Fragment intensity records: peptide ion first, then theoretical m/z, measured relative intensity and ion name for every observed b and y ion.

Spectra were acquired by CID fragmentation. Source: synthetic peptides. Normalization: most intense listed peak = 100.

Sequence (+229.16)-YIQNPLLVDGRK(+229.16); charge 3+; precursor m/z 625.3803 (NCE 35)
266.692 (1) <y2++>
295.203 (100) <y3++>
352.716 (3) <y4++>
376.276 (17) <y1>
393.234 (16) <b1>
402.250 (2) <y5++>
458.793 (3) <y6++>
506.318 (11) <b2>
515.335 (3) <y7++>
563.861 (13) <y8++>
589.398 (15) <y3>
620.882 (2) <y9++>
634.376 (9) <b3>
684.912 (16) <y10++>
704.425 (5) <y4>
741.454 (39) <y11++>
748.419 (44) <b4>
749.933 (22) <b11++>
803.494 (7) <y5>
916.578 (6) <y6>
958.556 (9) <b6>
1071.640 (6) <b7>
1126.715 (3) <y8>
1170.708 (2) <b8>
1285.735 (32) <b9>

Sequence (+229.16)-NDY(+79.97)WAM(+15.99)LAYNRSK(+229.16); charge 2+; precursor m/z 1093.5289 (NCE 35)
344.213 (13) <b1>
376.276 (17) <y1>
459.240 (100) <b2>
463.308 (23) <y2>
484.280 (1) <y6++>
540.822 (1) <y7++>
619.409 (17) <y3>
649.858 (3) <y9++>
702.270 (21) <b3>
733.452 (77) <y4>
742.898 (2) <y10++>
862.379 (6) <b11++>
864.413 (33) <y11++>
888.349 (30) <b4>
896.515 (72) <y5>
905.895 (8) <b12++>
921.926 (12) <y12++>
959.386 (44) <b5>
967.552 (87) <y6>
1080.636 (22) <y7>
1106.422 (16) <b6>
1219.506 (27) <b7>
1227.672 (24) <y8>
1290.543 (28) <b8>
1298.709 (17) <y9>
1453.606 (13) <b9>
1484.788 (11) <y10>
1567.649 (8) <b10>
1723.750 (7) <b11>
1727.818 (35) <y11>
1810.782 (2) <b12>
1842.845 (6) <y12>

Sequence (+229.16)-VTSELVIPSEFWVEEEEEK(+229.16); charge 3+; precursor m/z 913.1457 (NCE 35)
376.276 (24) <y1>
430.286 (1) <b2>
446.727 (2) <y5++>
505.318 (17) <y2>
560.782 (1) <y7++>
634.361 (13) <y3>
646.361 (5) <b4>
653.822 (2) <y8++>
727.356 (4) <y9++>
759.445 (8) <b5>
763.404 (12) <y4>
791.877 (2) <y10++>
835.393 (4) <y11++>
858.513 (44) <b6>
883.920 (34) <y12++>
892.446 (20) <y5>
940.462 (5) <y13++>
971.597 (100) <b7>
989.996 (4) <y14++>
1021.489 (18) <y6>
1068.650 (3) <b8>
1120.557 (8) <y7>
1284.725 (3) <b10>
1306.636 (3) <y8>
1431.793 (4) <b11>
1669.779 (2) <y11>
1716.941 (1) <b13>
1766.832 (3) <y12>

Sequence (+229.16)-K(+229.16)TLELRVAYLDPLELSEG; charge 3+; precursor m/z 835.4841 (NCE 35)
292.114 (1) <y3>
405.198 (1) <y4>
465.805 (1) <b4++>
522.347 (1) <b5++>
587.428 (22) <b1>
600.397 (2) <b6++>
649.932 (2) <b7++>
685.450 (9) <b8++>
744.377 (14) <y7>
766.982 (6) <b9++>
801.560 (2) <b3>
823.524 (10) <b10++>
859.404 (1) <y8>
881.037 (100) <b11++>
929.564 (1) <b12++>
930.602 (2) <b4>
972.488 (3) <y9>
986.106 (25) <b13++>
1050.627 (75) <b14++>
1107.169 (37) <b15++>
1135.552 (1) <y10>
1150.685 (12) <b16++>